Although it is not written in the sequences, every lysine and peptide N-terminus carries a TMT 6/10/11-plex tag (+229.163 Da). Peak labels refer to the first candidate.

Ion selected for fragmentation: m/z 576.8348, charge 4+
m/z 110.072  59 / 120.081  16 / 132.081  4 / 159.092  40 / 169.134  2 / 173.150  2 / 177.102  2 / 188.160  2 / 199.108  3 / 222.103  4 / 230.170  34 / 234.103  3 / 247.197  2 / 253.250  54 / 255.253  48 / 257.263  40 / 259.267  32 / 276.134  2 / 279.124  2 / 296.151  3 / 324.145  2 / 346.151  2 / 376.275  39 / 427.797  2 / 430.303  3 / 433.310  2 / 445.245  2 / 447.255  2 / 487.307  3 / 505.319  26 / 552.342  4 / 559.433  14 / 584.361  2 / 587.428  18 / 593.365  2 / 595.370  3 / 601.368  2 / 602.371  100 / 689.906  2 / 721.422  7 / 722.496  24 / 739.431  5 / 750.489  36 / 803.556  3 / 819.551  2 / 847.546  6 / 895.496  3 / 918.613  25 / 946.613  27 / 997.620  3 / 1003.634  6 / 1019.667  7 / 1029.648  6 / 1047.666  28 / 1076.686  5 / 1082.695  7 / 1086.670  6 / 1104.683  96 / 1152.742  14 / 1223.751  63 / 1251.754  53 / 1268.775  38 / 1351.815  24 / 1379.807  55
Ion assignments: {"376.275": "y1", "505.319": "y2", "602.371": "y3", "739.431": "y4", "587.428": "b1", "750.489": "b2", "847.546": "b3", "946.613": "b4", "1047.666": "b5", "1104.683": "b6", "1251.754": "b7", "1379.807": "b8", "487.307": "y2-18", "584.361": "y3-18", "721.422": "y4-18", "1029.648": "b5-18", "1086.670": "b6-18", "559.433": "a1", "722.496": "a2", "819.551": "a3", "918.613": "a4", "1019.667": "a5", "1076.686": "a6", "1223.751": "a7", "1351.815": "a8", "276.134": "int FQ", "296.151": "int WH-28", "324.145": "int WH", "110.072": "imm(H)", "120.081": "imm(F)", "159.092": "imm(W)", "230.170": "whole tag"}
Proposed sequence: KYPVTGFQWHPEK
How sure: 99%
Mods: only the fixed ones | Theoretical neutral mass: 2303.3035 Da | Mass error: +2.9 ppm | Bond coverage: 12 of 12 | From protein: folate gamma-glutamyl hydrolase (KIW84_056597, A0A9D4X0Z7) | Precursor neutral mass: 2303.310 Da | Order taken from the database: none

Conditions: The biological source of the sample is Lathyrus oleraceus subsp. oleraceus. Digestion enzyme: trypsin. Data were collected on Q Exactive.